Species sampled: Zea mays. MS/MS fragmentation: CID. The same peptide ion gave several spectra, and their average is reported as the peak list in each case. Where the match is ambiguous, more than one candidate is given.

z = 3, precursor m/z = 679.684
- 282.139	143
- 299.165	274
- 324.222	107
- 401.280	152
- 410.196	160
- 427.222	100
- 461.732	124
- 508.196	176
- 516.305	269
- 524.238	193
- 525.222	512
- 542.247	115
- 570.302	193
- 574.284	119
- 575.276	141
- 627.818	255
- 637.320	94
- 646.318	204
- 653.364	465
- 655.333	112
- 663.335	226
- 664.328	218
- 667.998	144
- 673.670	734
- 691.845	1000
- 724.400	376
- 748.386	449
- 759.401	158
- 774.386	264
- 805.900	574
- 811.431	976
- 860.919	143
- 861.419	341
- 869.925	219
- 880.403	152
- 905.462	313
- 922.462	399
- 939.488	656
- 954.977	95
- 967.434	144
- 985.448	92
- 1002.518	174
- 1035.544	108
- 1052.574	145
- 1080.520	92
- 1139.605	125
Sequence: QGLQDLGADSLQSAHDLLR - 0.99
Formula: C85H141N27O31
Calculated mass: 2036.0287 Da
Residues the ladder does not order: G2-L3, L17-R19
Ions assigned:
282.139,b3-17
299.165,b3
401.280,y3
410.196,b4-17
427.222,b4
461.732,y8-17^2+
516.305,y4
524.238,b5-18
525.222,b5-17
542.247,b5
570.302,y10^2+
627.818,y11^2+
637.320,b6-18
653.364,y5
655.333,b6
663.335,y12^2+
673.670,precursor-18^3+
691.845,y13^2+
724.400,y6
748.386,y14^2+
805.900,y15^2+
811.431,y7
860.919,y16-18^2+
861.419,y16-17^2+
869.925,y16^2+
880.403,b9-18
922.462,y8-17
939.488,y8
954.977,y18^2+
967.434,b10-18
985.448,b10
1035.544,y9-17
1052.574,y9
1080.520,b11-18
1139.605,y10